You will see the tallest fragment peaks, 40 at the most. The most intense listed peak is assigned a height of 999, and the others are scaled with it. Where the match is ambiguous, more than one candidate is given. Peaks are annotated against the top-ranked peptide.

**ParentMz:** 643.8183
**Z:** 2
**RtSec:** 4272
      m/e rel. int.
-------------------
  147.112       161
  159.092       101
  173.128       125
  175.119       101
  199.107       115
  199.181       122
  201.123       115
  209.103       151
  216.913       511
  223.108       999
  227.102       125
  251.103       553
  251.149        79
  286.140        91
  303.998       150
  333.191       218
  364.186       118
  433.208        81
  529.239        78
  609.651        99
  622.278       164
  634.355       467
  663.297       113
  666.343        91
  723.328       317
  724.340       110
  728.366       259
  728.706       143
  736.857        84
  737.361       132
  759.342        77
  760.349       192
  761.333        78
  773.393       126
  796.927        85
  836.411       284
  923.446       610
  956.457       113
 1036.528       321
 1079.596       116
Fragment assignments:
  223.108 a2
  923.446 y8
  251.103 b2
  1036.528 y9
  723.328 y6
  836.411 y7
  333.191 y2
  622.278 y5
  147.112 y1
  173.128 internal-LS-28
  364.186 b3
  201.123 internal-LS
  159.092 W immonium
  433.208 b4-18
Suggested sequence: SYLSLTSSDWK (99%)
Mods: none | Formula: C58H87N13O20 | Mass error: +2.3 ppm | Explained intensity: 52% | Measured neutral mass: 1285.622 Da | Specificity: one end was not made by the enzyme | Residues whose order the peaks leave open: S1-Y2, S7-D9

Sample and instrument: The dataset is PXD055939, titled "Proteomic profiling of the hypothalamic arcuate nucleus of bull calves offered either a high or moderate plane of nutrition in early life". Sample: Bos taurus. Sample conditions: material: hypothalamic arcuate nucleus. Cleaved with trypsin. Spectra were recorded on Q Exactive HF using HCD fragmentation.